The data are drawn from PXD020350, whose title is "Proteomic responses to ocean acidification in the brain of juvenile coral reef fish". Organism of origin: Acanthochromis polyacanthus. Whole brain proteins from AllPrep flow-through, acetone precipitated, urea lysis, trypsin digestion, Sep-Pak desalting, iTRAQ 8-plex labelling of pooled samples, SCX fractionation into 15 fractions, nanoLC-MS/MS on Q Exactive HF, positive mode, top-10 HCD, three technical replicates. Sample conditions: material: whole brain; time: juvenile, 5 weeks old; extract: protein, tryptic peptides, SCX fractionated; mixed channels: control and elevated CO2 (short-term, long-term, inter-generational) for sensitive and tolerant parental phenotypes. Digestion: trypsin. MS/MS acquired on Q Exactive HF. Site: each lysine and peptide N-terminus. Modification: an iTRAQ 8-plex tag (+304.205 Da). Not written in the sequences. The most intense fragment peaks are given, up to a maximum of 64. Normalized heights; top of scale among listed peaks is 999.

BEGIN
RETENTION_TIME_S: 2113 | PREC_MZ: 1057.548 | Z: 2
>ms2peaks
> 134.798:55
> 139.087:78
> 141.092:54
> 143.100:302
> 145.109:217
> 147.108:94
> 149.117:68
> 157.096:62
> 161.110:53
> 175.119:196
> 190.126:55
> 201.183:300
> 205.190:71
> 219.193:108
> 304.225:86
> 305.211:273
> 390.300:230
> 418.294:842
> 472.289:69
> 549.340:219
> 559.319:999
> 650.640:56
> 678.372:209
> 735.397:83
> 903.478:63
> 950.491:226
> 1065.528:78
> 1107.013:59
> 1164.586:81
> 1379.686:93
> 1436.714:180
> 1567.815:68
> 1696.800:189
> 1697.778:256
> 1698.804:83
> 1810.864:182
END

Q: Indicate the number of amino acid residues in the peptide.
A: It has 16 residues.

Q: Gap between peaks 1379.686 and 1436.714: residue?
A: It works out to 57.028, which fits glycine (G) (residue mass 57.021).

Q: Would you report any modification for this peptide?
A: No, there is none to report.

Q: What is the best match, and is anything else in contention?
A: IMEGPAFNYLDSPVTR (high)

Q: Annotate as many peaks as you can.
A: 175.12 y1, 305.21 cleaved tag, 390.30 a1, 418.29 b1, 472.29 y4, 549.34 b2, 559.32 y5, 678.37 b3, 735.40 b4, 903.48 b6, 950.49 y8, 1164.59 b8, 1379.69 y12, 1436.71 y13, 1696.80 y15

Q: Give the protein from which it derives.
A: Pyruvate dehydrogenase E1 component subunit beta (A0A3Q1G485), residues 310 to 325; number of other genes with the same peptide: 1.

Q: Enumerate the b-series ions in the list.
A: b1, b2, b3, b4, b6 and b8.

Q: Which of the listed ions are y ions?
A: y1, y4, y5, y8, y12, y13 and y15.